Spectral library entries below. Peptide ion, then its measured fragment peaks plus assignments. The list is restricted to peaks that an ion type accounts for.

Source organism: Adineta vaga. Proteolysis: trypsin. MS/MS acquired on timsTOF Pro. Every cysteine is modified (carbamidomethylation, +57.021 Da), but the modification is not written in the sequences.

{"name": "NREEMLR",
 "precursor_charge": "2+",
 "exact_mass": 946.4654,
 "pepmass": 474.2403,
 "peakList": [[288.201, 11, "y2"], [419.246, 45, "y3"], [465.231, 8, "parent-H2O²⁺"], [465.730, 90, "parent-NH3²⁺"], [501.242, 23, "a4"], [529.236, 83, "b4"], [548.285, 60, "y4"], [660.278, 100, "b5"], [677.328, 69, "y5"], [745.367, 50, "a6"], [756.339, 8, "b6-NH3"], [773.360, 47, "b6"], [816.410, 16, "y6-NH3"]]}
How sure: strong, 95%

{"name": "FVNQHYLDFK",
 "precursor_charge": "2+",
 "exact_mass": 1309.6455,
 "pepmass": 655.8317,
 "peakList": [[219.145, 13, "a2"], [247.144, 12, "b2"], [294.181, 41, "y2"], [301.129, 13, "int. HY"], [380.169, 34, "int. NQH"], [409.205, 25, "y3"], [475.743, 16, "y7²⁺"], [509.243, 17, "b8²⁺"], [522.294, 34, "y4"], [529.237, 61, "int. HYLD"], [532.760, 29, "y8²⁺"], [533.262, 32, "y8²⁺+i"], [582.294, 29, "y9²⁺"], [626.302, 33, "b5"], [646.823, 16, "parent-H2O²⁺"], [647.328, 22, "parent-NH3²⁺"], [685.357, 59, "y5"], [761.374, 25, "a6"], [789.374, 28, "b6"], [822.417, 77, "y6"], [933.448, 18, "y7-NH3"], [950.472, 35, "y7"], [1017.475, 60, "b8"], [1018.481, 71, "b8+i"], [1064.515, 100, "y8"], [1164.547, 16, "b9"]]}
How sure: very strong, 99%